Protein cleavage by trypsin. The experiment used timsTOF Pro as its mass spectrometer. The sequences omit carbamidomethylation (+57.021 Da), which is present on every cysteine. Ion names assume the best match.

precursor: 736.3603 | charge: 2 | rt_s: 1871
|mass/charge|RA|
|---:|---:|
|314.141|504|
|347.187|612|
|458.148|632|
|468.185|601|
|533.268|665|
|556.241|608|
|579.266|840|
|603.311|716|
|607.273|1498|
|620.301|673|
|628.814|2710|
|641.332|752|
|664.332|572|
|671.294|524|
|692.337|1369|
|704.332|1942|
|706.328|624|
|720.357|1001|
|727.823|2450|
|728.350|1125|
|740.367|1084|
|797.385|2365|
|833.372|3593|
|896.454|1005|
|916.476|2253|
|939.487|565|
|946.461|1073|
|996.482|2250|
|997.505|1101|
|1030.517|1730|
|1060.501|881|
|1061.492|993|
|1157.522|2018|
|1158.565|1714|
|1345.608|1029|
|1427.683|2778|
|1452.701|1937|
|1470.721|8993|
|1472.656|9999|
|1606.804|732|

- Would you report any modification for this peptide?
  None to report.

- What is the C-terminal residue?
  K, that is, lysine.

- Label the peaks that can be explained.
    314.141 b3
  347.187 y3
  556.241 b5
  607.273 y5
  692.337 y12-NH3++
  720.357 y6
  916.476 y8
  996.482 b9
  1030.517 y9
  1158.565 y10

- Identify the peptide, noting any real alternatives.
  - AQNQNPVIMEAEK [99%]

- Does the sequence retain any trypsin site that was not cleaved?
  No missed cleavages.

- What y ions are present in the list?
  y3, y5, y6, y8, y9 and y10.